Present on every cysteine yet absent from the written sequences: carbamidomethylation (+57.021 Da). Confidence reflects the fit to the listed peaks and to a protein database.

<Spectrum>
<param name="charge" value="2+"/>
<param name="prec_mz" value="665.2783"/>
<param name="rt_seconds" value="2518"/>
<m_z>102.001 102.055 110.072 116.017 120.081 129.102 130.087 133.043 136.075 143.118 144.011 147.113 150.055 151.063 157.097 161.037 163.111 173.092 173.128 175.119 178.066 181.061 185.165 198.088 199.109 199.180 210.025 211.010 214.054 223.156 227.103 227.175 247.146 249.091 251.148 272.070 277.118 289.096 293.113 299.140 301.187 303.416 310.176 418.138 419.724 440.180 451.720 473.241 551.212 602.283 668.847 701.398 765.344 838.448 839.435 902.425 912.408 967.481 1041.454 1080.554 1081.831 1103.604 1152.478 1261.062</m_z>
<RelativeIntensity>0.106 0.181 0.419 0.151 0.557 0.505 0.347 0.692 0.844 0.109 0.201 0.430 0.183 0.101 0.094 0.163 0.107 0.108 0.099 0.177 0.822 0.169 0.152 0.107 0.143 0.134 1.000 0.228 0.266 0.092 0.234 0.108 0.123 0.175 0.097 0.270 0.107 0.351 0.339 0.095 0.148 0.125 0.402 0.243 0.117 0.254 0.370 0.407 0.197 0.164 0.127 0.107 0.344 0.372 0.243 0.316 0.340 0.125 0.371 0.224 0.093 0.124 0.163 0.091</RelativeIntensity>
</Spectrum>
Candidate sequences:
1. CQEFYEYYK [0.99]
Elemental formula: C62H80N12O19S
Error: +2.8 ppm
Intensity explained: 43%
Bond coverage: 7 of 8
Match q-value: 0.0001
Neutral mass: 1328.542 Da
Fragment ions: 102.055 = immonium E, 120.081 = immonium F, 129.102 = y1-H2O, 130.087 = y1-NH3, 133.043 = a1, 136.075 = immonium Y, 147.113 = y1, 272.070 = b2-NH3, 289.096 = b2, 310.176 = y2, 418.138 = b3, 440.180 = int EFY, 473.241 = y3, 602.283 = y4, 765.344 = y5, 912.408 = y6, 1041.454 = y7, 1152.478 = y8-NH3

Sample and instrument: Digestion protease: trypsin. Instrument: Q Exactive, HCD.